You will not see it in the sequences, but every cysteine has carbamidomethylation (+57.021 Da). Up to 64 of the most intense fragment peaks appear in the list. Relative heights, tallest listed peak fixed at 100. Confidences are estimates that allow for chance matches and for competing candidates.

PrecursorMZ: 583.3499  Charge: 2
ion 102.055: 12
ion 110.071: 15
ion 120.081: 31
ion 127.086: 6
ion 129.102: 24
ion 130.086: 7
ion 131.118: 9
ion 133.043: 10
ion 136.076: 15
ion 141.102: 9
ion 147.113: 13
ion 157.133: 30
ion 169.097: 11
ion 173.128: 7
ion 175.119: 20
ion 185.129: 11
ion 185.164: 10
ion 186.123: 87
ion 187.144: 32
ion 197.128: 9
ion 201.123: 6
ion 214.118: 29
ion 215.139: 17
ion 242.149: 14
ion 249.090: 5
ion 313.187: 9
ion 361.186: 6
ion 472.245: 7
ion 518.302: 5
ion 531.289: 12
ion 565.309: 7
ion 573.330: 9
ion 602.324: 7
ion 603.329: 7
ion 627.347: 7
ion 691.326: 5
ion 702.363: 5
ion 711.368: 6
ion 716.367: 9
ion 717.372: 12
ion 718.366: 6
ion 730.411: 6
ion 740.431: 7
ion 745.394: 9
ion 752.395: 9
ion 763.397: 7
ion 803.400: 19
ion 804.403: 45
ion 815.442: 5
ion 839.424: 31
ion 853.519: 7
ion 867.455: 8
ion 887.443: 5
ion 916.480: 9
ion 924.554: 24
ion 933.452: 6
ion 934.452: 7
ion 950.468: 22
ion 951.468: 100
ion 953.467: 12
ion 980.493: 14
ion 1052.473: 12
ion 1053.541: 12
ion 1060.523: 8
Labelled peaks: 147.113 y1 +K; 627.347 y5; 740.431 y6 +I; 853.519 y7 +L; 924.554 y8 +A; 242.149 b2 +IQ; 313.187 b3 +A; 129.102 y1-H2O; 130.086 y1-NH3; 518.302 y9-NH3^2; 102.055 imm E; 110.071 imm H
Proposed sequence: IQALITELHK
Posterior probability: 90%
Mods: none; Elemental formula: C53H92N14O15; Precursor mass error: -1.2 ppm
Likely co-fragmented peptide: NVFSNAGALDR/2 at m/z 582.29, with 175.119 y1; 214.118 b2; 361.186 b3; 531.289 y5; 602.324 y6; 716.367 y7; 803.400 y8; 950.468 y9

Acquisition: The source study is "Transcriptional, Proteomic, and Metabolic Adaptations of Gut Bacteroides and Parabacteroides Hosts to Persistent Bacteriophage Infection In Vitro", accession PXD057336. The digestion used trypsin. Instrument = Orbitrap Exploris 480; fragmentation = HCD.